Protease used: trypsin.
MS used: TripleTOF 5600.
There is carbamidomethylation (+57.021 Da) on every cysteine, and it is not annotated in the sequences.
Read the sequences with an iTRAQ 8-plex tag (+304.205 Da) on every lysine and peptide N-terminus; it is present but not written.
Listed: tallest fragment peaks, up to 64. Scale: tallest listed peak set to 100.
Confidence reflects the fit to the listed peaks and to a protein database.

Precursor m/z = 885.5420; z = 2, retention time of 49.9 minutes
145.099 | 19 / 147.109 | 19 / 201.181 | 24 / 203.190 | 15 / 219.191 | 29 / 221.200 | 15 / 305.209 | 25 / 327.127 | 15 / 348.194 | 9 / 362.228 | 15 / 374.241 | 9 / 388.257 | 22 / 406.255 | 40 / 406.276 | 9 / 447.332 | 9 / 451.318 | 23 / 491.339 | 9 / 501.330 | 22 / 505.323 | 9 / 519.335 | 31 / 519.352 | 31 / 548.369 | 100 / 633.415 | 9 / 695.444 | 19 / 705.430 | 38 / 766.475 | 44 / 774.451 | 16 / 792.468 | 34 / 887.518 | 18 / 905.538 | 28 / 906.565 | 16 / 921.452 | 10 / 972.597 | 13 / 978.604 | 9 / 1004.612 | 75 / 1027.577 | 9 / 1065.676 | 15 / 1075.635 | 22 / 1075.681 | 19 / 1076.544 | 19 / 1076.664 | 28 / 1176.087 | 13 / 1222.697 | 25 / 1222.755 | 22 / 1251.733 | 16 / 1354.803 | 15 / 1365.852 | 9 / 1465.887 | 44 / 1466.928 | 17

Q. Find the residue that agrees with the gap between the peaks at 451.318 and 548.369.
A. Spacing 97.051 -> proline (P), residue mass 97.053.

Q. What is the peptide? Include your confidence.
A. TLWSLVAFPK 99%

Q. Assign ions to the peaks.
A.
b(1)+ 406.255
y(1)+ 451.318
b(2)-H2O+ 501.330
b(2)+ 519.352
y(2)+ 548.369
y(3)+ 695.444
b(3)+ 705.430
y(4)+ 766.475
b(4)-H2O+ 774.451
b(4)+ 792.468
b(5)-H2O+ 887.518
b(5)+ 905.538
b(6)+ 1004.612
y(7)+ 1065.676
b(7)+ 1075.635
b(8)+ 1222.697
y(8)+ 1251.733

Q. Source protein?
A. Cullin-5 (Cul5, Q9D5V5), residues 633 to 642.